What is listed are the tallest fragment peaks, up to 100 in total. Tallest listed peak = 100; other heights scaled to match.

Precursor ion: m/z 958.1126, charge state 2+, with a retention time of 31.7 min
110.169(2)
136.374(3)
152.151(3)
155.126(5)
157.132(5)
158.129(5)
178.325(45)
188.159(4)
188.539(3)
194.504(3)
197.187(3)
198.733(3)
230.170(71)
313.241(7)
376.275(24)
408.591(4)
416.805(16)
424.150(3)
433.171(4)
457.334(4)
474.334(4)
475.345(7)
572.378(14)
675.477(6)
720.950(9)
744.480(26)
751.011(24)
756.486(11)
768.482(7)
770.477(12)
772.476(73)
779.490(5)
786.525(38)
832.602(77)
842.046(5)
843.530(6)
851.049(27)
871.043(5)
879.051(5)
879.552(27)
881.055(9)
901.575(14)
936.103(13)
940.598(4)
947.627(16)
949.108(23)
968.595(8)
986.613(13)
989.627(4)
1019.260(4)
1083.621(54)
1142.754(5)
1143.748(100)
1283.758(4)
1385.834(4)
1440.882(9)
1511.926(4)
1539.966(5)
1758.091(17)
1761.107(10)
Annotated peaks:
376.28	y1+ +K(tmt)
475.35	y2+ +V
832.60	y3+ +K(tmt)
947.63	y4+ +D
1143.75	y6+ +PV
572.38	y6++
751.01	y7++ +K(tmt)
786.53	y8++ +A
851.05	y9++ +E
901.58	y10++ +T
772.48	b5+
968.60	b7+ +PV
1083.62	b8+ +D
1440.88	b9+ +K(tmt)
720.95	b9++
1539.97	b10+ +V
770.48	b10++
457.33	y2-H2O+
842.05	y9-H2O++
744.48	a5+
940.60	a7+
949.11	precursor-H2O++
768.48	int. PVDK(tmt)V
230.17	cleaved tag
Rank 1: LTEAK(tmt)PVDK(tmt)VK(tmt)
ID confidence: high
PTMs: a TMT 6/10/11-plex tag on K5, a TMT 6/10/11-plex tag on K9 and a TMT 6/10/11-plex tag on K11; Error: -0.8 ppm; Explained intensity: 70%; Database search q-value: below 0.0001; Protein: Large ribosomal subunit protein bL12m (MRPL12, P52815); Order not shown by the fragments: P6-V7

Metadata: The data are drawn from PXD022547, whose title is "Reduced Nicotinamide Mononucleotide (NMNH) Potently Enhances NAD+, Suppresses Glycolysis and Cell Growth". This one is from Homo sapiens. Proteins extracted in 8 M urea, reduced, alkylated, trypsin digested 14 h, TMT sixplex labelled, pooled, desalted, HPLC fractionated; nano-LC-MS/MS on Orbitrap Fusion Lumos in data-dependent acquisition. The sample: material: cultured cells. The proteins underwent trypsin digestion. Instrument: Orbitrap Fusion Lumos, HCD.